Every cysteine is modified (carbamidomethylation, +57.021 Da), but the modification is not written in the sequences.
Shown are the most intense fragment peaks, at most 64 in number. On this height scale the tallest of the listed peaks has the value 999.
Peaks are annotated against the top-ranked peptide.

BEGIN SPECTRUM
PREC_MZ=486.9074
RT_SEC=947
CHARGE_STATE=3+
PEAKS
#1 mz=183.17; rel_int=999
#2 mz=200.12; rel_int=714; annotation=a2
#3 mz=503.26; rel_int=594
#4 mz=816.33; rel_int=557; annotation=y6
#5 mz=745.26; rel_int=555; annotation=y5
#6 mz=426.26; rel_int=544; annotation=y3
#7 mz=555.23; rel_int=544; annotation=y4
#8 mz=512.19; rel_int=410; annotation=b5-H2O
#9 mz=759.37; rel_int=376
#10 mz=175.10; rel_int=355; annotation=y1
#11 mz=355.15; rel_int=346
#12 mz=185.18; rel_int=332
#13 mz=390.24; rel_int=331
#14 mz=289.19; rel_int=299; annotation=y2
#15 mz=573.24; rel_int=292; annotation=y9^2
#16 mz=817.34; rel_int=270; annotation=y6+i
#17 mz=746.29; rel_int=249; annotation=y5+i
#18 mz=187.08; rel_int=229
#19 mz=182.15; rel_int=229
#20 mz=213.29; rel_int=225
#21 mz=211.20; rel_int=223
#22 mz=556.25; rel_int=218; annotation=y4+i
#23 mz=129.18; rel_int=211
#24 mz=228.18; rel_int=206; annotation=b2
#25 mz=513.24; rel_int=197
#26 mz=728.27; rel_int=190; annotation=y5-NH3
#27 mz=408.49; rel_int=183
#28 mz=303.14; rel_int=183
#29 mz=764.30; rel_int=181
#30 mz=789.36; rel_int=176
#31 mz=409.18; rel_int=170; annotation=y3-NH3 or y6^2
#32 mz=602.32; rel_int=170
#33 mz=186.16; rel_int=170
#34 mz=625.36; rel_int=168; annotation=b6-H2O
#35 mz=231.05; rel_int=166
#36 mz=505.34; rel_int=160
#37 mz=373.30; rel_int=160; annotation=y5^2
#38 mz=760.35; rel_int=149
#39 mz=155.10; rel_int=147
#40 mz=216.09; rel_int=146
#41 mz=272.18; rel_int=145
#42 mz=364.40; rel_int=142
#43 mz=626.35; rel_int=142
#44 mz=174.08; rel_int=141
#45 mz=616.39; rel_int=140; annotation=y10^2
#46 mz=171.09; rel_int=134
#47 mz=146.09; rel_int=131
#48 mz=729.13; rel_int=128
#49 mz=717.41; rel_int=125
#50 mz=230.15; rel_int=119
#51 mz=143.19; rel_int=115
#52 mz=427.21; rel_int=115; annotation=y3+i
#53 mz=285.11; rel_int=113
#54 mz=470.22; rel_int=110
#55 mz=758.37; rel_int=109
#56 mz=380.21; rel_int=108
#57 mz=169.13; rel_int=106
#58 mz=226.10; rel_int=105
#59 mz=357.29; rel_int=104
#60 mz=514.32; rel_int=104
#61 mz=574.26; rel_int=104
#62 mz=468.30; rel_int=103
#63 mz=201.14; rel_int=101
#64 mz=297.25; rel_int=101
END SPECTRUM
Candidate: QVSTNLAW[Trp->Kynurenin]EHNR
Certainty: 90%
Modified residues: oxidation to kynurenine on W8; Calculated monoisotopic mass: 1457.7011 Da; Precursor error: -0.5 ppm; Matched intensity: 41%; Cleavages seen: 8 of 11; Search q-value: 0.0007; Protein: Agmatinase (speB, P60652); Position in protein: 61-72; Precursor neutral mass: 1457.700 Da

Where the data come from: Species: Escherichia coli. Sample conditions: material: cell pellet; medium: Mueller-Hinton II broth; time: overnight culture. The digestion used trypsin. Fragmentation was carried out by HCD, with Orbitrap Fusion Lumos as the instrument. The fragment scans are low resolution (about ±0.5 m/z).